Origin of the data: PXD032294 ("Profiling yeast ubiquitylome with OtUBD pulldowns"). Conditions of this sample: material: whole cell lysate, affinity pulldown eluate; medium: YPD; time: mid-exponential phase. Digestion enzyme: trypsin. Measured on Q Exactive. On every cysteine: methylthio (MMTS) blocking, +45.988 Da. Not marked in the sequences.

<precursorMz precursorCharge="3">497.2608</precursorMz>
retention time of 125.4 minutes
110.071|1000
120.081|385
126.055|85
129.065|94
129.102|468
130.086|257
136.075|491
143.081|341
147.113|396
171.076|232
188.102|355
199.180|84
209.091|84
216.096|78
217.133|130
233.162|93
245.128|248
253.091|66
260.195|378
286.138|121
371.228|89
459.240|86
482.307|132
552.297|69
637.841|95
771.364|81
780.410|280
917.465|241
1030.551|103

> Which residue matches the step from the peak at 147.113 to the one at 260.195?
The gap comes to 113.082. The residue that fits is leucine or isoleucine (L/I), residue mass 113.084.

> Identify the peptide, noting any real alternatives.
* NTPFLHDLYELK	confident, 99%

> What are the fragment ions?
y1 at 147.113; y2 at 260.195; y4 at 552.297; y6 at 780.410; y7 at 917.465; y7++ at 459.240; y8 at 1030.551; y10++ at 637.841; b2 at 216.096; y1-H2O at 129.102; y1-NH3 at 130.086; y3-H2O at 371.228; a2 at 188.102; PF-CO internal at 217.133; PF internal at 245.128; HD internal at 253.091; immonium H at 110.071; immonium F at 120.081; immonium Y at 136.075

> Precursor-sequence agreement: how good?
The expected m/z is 497.2610, making the error -0.5 ppm.

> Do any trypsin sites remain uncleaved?
No site was missed.

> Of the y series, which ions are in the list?
y1, y2, y4, y6, y7, y8 and y10.